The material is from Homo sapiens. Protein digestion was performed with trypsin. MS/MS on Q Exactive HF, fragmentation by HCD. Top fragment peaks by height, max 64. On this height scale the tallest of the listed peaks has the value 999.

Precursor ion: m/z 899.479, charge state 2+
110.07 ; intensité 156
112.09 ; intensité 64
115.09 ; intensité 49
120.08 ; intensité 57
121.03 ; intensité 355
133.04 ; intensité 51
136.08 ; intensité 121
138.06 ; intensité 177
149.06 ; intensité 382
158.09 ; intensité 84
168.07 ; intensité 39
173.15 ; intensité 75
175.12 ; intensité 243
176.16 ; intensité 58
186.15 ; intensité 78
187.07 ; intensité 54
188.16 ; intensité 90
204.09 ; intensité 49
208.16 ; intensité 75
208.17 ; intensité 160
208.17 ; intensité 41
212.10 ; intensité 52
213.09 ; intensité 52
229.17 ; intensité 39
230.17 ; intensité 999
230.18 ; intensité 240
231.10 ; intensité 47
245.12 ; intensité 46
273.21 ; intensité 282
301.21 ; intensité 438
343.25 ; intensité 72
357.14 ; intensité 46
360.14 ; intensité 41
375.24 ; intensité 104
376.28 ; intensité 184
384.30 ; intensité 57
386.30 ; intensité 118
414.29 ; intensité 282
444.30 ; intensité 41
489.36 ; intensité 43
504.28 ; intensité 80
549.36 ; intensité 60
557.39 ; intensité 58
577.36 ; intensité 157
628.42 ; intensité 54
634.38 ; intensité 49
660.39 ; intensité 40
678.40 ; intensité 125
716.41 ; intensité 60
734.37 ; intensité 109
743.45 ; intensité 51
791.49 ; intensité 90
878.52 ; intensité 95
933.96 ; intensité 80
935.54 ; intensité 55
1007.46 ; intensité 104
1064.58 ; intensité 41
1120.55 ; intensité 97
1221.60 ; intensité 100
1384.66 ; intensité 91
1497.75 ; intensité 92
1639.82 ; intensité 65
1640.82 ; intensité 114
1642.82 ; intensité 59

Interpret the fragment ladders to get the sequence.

The precursor's neutral mass is 1796.943 Da, given m/z 899.479 and charge 2+.

Reading the y ions from the C-terminus, with water plus a proton (19.018) as the start:
y1 175.12: +156.10 = R
y3 375.24: +200.12 = possibly L/I + S, or T + V (order not shown)
y4 504.28: +129.04 = E
y6 734.37: +230.09 = possibly E + T, or M + V (order not shown)
y 1007.46: +273.09 = a gap (residues unknown)
y 1120.55: +113.09 = L/I
y 1221.60: +101.05 = T
y 1384.66: +163.06 = Y
y 1497.75: +113.09 = L/I
MH+ exceeds the last y ion by 300.20, corresponding to A with the terminal +229.16

b ions, from the N-terminus, starting at a proton (1.007):
b1 301.21: +300.20 = A with the terminal +229.16
b2 414.29: +113.08 = L/I
b3 577.36: +163.07 = Y
b4 678.40: +101.04 = T
b5 791.49: +113.09 = L/I
b6 878.52: +87.03 = S
b7 935.54: +57.02 = G
b8 1064.58: +129.04 = E

Sequence with mass gaps: [TMT6plex]-ALYTLSGE(230.09 Da)E(200.12 Da)R. I and L are not distinguished.

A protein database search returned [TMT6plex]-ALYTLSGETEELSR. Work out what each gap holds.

The gap of 230.09 is TE, calculated 230.090.
The gap of 200.12 is LS, calculated 200.116.
Total: 1796.936 Da calculated, 1796.943 Da from the precursor.

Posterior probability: 0.99
Marked peaks:
112.09  R-NH3 immonium
136.08  Y immonium
158.09  y1-NH3
175.12  y1
187.07  internal-GE
213.09  internal-ET-H2O
230.17  cleaved tag
231.10  internal-ET
245.12  y2-NH3
273.21  a1
301.21  b1
360.14  internal-ETE
375.24  y3
386.30  a2
414.29  b2
504.28  y4
549.36  a3
577.36  b3
660.39  b4-H2O
678.40  b4
734.37  y6
791.49  b5
878.52  b6
935.54  b7
1007.46  y9
1064.58  b8
1120.55  y10
1221.60  y11
1384.66  y12
1497.75  y13